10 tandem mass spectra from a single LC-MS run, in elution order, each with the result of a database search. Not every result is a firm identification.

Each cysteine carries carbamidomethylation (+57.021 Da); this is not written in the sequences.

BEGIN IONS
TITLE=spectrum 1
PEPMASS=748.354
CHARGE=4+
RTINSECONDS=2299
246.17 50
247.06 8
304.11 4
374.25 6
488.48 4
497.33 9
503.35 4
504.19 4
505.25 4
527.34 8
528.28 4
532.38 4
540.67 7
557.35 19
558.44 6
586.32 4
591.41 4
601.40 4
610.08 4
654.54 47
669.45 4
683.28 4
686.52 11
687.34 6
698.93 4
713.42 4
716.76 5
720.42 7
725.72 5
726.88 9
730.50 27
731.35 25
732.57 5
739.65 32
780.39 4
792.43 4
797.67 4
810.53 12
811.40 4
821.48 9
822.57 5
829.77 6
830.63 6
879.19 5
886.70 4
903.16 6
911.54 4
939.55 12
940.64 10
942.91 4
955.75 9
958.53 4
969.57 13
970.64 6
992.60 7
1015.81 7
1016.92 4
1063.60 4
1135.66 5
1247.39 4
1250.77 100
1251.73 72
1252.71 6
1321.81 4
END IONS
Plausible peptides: {"HM[Oxidation]TIWGNHSSTQYPDLFHTEVCGKK via the M+1 peak": "98%"}
Assigned peaks: 497.33 b8^2, 591.41 y5, 698.93 b12^2, 720.42 y6, 780.39 b13^2, 797.67 y13^2, 821.48 y7, 822.57 y7+i, 955.75 y16^2, 958.53 y8, 1135.66 b19^2

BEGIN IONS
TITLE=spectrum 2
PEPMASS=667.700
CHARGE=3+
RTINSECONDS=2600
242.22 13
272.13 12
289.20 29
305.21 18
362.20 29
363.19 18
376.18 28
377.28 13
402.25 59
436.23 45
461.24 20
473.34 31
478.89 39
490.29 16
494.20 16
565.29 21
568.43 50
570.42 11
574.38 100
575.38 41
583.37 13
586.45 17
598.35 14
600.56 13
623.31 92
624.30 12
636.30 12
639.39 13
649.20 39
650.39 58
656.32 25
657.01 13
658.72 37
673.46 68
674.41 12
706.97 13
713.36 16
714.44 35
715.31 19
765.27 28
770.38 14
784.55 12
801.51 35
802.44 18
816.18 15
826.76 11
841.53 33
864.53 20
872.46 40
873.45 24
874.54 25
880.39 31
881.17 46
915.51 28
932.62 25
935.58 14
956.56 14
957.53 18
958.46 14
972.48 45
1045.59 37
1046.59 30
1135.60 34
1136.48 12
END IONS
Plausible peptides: {"IKENLDKN[Deamidated]LMQVTALNR": "98%"}
Organism: Cutibacterium granulosum
Assigned peaks: 242.22 b2, 272.13 y2-17, 289.20 y2, 402.25 y3, 473.34 y4, 478.89 b8^2, 570.42 a5, 574.38 y5, 575.38 y5+i, 598.35 b5, 673.46 y6, 674.41 y6+i, 713.36 b6, 714.44 b12^2, 765.27 b13^2, 801.51 y7, 802.44 y7+i, 816.18 y14^2, 841.53 b7, 880.39 y15^2, 915.51 y8-17, 932.62 y8, 935.58 y16-18^2, 956.56 b8, 1045.59 y9, 1046.59 y9+i

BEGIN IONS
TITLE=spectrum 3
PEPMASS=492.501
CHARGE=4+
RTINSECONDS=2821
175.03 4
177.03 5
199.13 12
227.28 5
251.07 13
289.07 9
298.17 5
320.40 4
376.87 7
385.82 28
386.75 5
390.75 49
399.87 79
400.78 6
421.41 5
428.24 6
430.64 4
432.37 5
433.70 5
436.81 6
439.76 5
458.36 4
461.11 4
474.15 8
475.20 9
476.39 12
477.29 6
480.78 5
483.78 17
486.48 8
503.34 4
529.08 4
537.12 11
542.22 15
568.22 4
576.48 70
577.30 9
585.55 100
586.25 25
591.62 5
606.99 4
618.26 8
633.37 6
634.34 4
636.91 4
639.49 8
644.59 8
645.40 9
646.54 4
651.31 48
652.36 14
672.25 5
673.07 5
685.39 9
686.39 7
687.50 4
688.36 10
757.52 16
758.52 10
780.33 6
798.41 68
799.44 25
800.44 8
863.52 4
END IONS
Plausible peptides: {"LHTELGFPTVTMHVN[Deamidated]NR": "60%", "LHTELGFPTVTMHVNN[Deamidated]R": "30%"}
The fragments leave the site open.
Assigned peaks for the leading candidate: 175.03 y1, 251.07 b2, 289.07 y2, 390.75 y10^3, 399.87 b7^2, 486.48 y8^2, 503.34 y4, 537.12 y9^2, 585.55 y10^2, 633.37 b6-18, 651.31 b6, 652.36 b6+i, 780.33 b7-18, 798.41 b7, 799.44 b7+i

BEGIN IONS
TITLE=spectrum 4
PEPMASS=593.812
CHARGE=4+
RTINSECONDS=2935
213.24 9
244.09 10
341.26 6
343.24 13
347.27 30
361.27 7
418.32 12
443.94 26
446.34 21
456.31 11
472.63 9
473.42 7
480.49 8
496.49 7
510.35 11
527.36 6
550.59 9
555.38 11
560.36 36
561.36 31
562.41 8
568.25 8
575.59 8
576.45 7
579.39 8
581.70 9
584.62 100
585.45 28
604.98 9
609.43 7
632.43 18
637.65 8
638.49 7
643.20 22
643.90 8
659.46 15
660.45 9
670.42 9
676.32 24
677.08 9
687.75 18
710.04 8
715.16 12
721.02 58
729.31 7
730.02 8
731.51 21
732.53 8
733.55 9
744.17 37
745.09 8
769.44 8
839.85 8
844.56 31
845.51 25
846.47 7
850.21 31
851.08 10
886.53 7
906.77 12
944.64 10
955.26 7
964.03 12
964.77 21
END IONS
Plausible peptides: {"IVVIGTGN[Deamidated]GHSHEAIPDLDVTAR": "70%"}
Assigned peaks: 213.24 b2, 347.27 y3, 443.94 y8^2, 446.34 y4, 496.49 b15^3, 604.98 b18^3, 676.32 b20^3, 687.75 b14^2 or y20^3, 721.02 y21^3, 744.17 b15^2, 850.21 b17^2, 886.53 y8, 906.77 b18^2, 955.26 b19-18^2, 964.03 b19^2

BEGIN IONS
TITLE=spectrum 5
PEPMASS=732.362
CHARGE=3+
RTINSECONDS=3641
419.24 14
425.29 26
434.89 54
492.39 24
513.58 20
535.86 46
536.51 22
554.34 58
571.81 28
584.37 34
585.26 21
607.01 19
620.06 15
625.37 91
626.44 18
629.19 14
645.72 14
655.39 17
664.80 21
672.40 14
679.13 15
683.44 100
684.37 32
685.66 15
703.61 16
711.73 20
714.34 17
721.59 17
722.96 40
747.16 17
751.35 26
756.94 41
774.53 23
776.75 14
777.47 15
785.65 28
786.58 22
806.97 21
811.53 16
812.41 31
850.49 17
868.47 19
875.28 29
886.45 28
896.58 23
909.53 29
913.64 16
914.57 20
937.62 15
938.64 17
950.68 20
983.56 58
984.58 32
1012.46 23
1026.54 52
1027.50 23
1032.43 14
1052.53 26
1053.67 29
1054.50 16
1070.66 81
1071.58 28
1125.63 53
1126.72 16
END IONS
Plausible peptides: {"LGYLHVPDMVSN[Deamidated]GWAELHR": "98%"}
Assigned peaks: 425.29 y3, 492.39 y8^2, 535.86 y9^2, 554.34 y4, 584.37 b5, 607.01 b11^2, 625.37 y5, 626.44 y5+i, 655.39 a6 or b12-18^2, 683.44 b6, 684.37 b6+i, 756.94 y13^2, 811.53 y6, 812.41 b15-18^2, 850.49 y7-18, 868.47 y7, 983.56 y8, 984.58 y8+i, 1026.54 b9, 1027.50 b9+i, 1070.66 y9, 1071.58 y9+i, 1125.63 b10, 1126.72 b10+i

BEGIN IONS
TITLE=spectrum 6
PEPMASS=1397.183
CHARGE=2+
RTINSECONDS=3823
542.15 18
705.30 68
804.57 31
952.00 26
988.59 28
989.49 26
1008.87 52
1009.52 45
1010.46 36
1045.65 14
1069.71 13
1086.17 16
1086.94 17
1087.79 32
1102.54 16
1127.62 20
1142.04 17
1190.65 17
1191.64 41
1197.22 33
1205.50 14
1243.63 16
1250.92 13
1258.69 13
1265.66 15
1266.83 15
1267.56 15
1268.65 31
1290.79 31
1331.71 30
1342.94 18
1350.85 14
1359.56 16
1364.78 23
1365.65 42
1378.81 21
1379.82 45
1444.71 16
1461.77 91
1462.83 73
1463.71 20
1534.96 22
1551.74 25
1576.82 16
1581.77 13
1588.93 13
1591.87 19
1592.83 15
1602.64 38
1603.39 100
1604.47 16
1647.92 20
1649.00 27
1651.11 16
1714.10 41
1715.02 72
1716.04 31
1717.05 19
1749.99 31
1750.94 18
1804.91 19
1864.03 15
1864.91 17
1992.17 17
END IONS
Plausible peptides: {"ETAVVWDKN[Deamidated]TGEPVYNAIVWQDTR via the M+1 peak": "90%"}
Organism: Cutibacterium granulosum
Assigned peaks: 705.30 y5, 804.57 y6, 988.59 y8, 1102.54 y9, 1127.62 b10-18, 1265.66 y10, 1331.71 b12, 1364.78 y11, 1444.71 y12-17, 1461.77 y12, 1462.83 y12+i, 1647.92 y14, 1804.91 b16, 1864.03 y16, 1864.91 y16+i, 1992.17 y17

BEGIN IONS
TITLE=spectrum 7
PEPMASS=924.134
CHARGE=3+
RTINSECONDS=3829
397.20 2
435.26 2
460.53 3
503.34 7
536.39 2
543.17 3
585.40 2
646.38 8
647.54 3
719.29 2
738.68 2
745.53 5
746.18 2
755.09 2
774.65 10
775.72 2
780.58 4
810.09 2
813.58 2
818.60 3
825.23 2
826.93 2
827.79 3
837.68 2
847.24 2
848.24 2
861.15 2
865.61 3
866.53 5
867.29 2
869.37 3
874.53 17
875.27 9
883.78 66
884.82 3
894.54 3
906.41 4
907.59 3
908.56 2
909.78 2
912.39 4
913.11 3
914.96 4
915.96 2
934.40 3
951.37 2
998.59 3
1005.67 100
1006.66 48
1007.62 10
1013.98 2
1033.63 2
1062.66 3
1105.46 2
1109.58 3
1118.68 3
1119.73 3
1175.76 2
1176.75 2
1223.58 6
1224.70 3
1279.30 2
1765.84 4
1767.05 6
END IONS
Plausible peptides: {"GVHILQMN[Deamidated]GSANPTSSGIPYVGEITAR": "70%", "GVHILQ[Deamidated]MNGSANPTSSGIPYVGEITAR": "25%"}
The fragments leave the site open.
Assigned peaks for the leading candidate: 646.38 y6, 647.54 y6+i, 745.53 y7, 755.09 b15^2, 774.65 y15^2, 874.53 b18-18^2, 875.27 b18-17^2, 883.78 b18^2, 894.54 b8, 934.40 b9-17, 1005.67 y9, 1006.66 y9+i, 1109.58 b11, 1118.68 y10, 1119.73 y10+i, 1175.76 y11, 1176.75 y11+i, 1223.58 b12, 1224.70 b12+i, 1765.84 b18

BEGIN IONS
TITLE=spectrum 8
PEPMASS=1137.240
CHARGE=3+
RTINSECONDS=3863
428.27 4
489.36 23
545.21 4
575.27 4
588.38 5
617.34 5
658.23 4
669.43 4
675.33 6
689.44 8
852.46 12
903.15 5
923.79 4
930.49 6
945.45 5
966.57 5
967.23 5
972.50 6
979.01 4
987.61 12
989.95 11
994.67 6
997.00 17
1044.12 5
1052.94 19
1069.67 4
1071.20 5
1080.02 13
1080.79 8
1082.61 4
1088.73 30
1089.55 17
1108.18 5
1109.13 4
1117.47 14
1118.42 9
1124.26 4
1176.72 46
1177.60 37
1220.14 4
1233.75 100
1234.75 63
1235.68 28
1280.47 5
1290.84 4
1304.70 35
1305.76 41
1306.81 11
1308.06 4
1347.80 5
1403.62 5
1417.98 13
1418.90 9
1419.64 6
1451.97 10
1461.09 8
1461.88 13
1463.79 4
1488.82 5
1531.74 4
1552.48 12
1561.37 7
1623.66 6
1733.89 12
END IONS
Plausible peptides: {"SVAM[Oxidation]TEAQLKAEAEGAESTAIAGPINYTVTVGGR via the M+1 peak": "60%", "SVAM[Oxidation]TEAQ[Deamidated]LKAEAEGAESTAIAGPINYTVTVGGR": "25%"}
Deamidation and a 13C precursor both add about 1 Da.
Organism: Cutibacterium granulosum
Assigned peaks for the leading candidate: 489.36 y5, 588.38 y6, 689.44 y7, 852.46 y8, 966.57 y9, 987.61 b20-18^2, 1044.12 b21-18^2, 1052.94 b21^2, 1088.73 b22^2, 1117.47 b23^2, 1176.72 y11, 1177.60 y11+i, 1233.75 y12, 1234.75 y12+i, 1304.70 y13, 1417.98 y14, 1418.90 y14+i, 1451.97 b29-18^2, 1461.09 b29^2, 1488.82 y15

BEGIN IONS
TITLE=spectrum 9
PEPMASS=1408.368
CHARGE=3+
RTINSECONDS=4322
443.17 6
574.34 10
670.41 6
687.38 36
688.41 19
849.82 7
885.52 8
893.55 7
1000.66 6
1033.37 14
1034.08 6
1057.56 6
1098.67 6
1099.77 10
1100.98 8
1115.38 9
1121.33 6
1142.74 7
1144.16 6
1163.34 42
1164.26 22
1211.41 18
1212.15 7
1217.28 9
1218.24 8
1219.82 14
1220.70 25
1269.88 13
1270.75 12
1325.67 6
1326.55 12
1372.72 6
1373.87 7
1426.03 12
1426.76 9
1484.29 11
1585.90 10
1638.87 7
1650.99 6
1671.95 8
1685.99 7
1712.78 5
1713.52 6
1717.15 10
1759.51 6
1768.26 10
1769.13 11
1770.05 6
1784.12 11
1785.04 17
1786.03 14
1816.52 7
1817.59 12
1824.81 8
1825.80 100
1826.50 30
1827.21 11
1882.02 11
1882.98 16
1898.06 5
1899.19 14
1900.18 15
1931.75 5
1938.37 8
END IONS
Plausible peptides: {"LLSFLPQNNTEDAQIVNPN[Deamidated]NDVSPDESLRDVVPLDTN[Deamidated]K": "35%", "LLSFLPQNNTEDAQIVN[Deamidated]PNNDVSPDESLRDVVPLDTN[Deamidated]K": "15%", "LLSFLPQNNTEDAQIVNPNN[Deamidated]DVSPDESLRDVVPLDTN[Deamidated]K": "10%", "LLSFLPQNNTEDAQ[Deamidated]IVNPNNDVSPDESLRDVVPLDTN[Deamidated]K": "5%"}
The fragments leave the site open.
Assigned peaks for the leading candidate: 574.34 b5 or y5-17, 670.41 y6-18, 893.55 y16^2, 1000.66 y18^2, 1057.56 y19^2, 1115.38 y20^2, 1163.34 y21^2, 1217.28 y33^3, 1219.82 b22^2, 1220.70 y22^2, 1326.55 y24^2, 1372.72 b12, 1373.87 b12+i, 1712.78 y31^2, 1759.51 b32-18^2, 1784.12 b16, 1816.52 y33-18^2, 1825.80 y33^2, 1882.02 y34^2, 1898.06 b17

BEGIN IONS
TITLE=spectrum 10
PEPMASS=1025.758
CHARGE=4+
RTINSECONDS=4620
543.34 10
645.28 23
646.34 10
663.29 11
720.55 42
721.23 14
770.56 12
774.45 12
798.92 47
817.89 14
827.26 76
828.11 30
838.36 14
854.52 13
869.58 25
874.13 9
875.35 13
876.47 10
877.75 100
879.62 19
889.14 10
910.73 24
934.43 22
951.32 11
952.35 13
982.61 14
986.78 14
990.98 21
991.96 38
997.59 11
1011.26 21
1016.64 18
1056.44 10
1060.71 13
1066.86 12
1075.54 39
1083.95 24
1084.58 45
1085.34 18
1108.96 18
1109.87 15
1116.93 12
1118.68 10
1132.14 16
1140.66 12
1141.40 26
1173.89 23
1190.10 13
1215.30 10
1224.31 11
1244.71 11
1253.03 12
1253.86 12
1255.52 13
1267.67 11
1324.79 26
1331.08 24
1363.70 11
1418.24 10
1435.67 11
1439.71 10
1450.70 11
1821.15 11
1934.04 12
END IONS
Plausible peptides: {"AKAEAGDLLFGNMDTWVLWNLTGGVN[Deamidated]GGVHVTEPTNASR via the M+1 peak": "55%", "AKAEAGDLLFGN[Deamidated]MDTWVLWNLTGGVN[Deamidated]GGVHVTEPTNASR": "25%"}
Deamidation and a 13C precursor both add about 1 Da.
Assigned peaks for the leading candidate: 645.28 y6, 646.34 y6+i, 720.55 y14^2, 774.45 y7, 827.26 y17^2, 869.58 b9, 875.35 y8, 877.75 y18^2, 910.73 b17^2, 934.43 y19^2, 990.98 y20^2, 1016.64 b10, 1083.95 y21^2, 1140.66 y22^2, 1173.89 b21^2, 1190.10 y23^2, 1215.30 b22-18^2, 1224.31 b22^2, 1253.03 b23^2, 1267.67 y12, 1324.79 y13, 1331.08 b25^2, 1439.71 y14

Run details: Material from Cutibacterium granulosum DSM 20700 was analysed. Digested with trypsin. Instrument = Orbitrap Fusion Lumos; fragmentation = CID. Fragment tolerance: 0.5 m/z.